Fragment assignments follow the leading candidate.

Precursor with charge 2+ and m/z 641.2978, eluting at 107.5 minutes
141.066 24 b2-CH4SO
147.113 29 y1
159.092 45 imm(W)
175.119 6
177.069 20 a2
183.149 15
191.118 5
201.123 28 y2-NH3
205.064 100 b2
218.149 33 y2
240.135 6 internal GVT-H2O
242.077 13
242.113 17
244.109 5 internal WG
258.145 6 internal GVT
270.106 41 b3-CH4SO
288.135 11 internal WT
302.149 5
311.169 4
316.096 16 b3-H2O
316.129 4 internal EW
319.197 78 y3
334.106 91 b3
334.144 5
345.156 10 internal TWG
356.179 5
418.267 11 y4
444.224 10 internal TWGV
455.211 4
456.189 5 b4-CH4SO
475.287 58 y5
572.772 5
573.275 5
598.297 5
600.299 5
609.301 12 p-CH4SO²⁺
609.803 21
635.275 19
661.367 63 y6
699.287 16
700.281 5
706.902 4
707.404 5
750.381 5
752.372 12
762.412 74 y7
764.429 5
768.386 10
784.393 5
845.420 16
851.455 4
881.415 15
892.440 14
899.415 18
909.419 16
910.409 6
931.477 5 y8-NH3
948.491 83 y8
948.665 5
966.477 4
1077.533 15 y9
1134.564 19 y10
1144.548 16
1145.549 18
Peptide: M(+15.99)GEWTWGVTAK [firm]
PTMs: oxidation on M1
Chemical formula: C58H84N14O17S
Theoretical neutral mass: 1280.5860 Da
Precursor error: -3.8 ppm
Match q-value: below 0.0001

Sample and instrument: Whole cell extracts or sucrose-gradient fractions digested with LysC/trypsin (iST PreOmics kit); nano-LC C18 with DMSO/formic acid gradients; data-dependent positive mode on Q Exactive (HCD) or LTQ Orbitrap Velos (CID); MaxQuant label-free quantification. The sample: organism: Bdellovibrio bacteriovorus; material: cells; extract: whole cell extract; method: Q Exactive, HCD, 120 min gradient. The protein sample was treated with trypsin for digestion. Fragmentation = HCD.